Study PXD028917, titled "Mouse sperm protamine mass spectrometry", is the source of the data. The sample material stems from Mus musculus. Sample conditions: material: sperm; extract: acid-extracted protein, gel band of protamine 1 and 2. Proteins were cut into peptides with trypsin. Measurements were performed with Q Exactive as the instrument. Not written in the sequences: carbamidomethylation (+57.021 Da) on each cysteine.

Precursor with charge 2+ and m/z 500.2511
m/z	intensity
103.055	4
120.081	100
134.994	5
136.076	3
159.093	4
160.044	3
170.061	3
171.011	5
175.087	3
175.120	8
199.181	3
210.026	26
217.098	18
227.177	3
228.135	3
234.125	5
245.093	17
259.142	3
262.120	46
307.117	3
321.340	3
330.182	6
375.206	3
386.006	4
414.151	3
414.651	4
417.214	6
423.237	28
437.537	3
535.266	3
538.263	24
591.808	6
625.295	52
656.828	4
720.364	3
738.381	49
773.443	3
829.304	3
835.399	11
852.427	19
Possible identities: {"FNLSDFTR": "very high"}
Precursor mass error: +5.5 ppm; Intensity explained: 74%; Backbone bonds with an ion: 6 of 7; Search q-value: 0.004; From protein: Cilia- and flagella-associated protein 20 (Cfap20, Q8BTU1); Taxon: Mus musculus; Precursor neutral mass: 998.488 Da; Peptide ends: one end was not made by the enzyme; Order not shown by the fragments: F6-T7
Identified fragments: immonium F = 120.081; y1 = 175.120; internal NL = 228.135; a2 = 234.125; b2-NH3 = 245.093; y2-NH3 = 259.142; b2 = 262.120; b3 = 375.206; y3 = 423.237; y4 = 538.263; y5 = 625.295; y6-H2O = 720.364; y6 = 738.381; y7-NH3 = 835.399; y7 = 852.427